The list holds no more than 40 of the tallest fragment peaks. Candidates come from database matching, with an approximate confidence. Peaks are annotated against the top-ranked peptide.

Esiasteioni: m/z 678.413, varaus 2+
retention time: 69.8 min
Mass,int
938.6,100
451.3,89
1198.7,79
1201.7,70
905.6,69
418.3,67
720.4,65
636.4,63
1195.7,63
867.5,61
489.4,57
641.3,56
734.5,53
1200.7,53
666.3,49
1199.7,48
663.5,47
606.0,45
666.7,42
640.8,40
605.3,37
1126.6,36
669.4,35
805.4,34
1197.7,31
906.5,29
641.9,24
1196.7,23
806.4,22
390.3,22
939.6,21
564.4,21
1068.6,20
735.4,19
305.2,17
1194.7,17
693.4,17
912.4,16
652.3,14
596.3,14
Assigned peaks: y1 451.3, y3 663.5, y4 720.4, y5 867.5, y6 938.6, b1 418.3, b2 489.4, b3 636.4, b4 693.4, b6 905.6, a1 390.3, parent-H2O++ 669.4, b6 isotope 906.5, y6 isotope 939.6
Sequences that fit:
1) (tmtpro)-IAFGPDK(tmtpro): secure
Modifications: a TMTpro tag on the N-terminus and a TMTpro tag on K7 | Chemical formula: C51[13C]14H104N10[15N]4O16 | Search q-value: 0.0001 | Protein match: Glucose/Sorbosone dehydrogenase domain-containing protein (KY5_5667c, A0A291QGX3) | Organism: Streptomyces formicae

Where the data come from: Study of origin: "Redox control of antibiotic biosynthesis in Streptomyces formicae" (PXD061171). Sample from Streptomyces formicae. Recorded for this sample: material: whole-cell biomass; medium: SFM agar; time: 5 days growth. Digestion was done with trypsin. How were the spectra acquired? On Orbitrap Eclipse, using CID. MS2 resolution: low (0.5 m/z tolerance).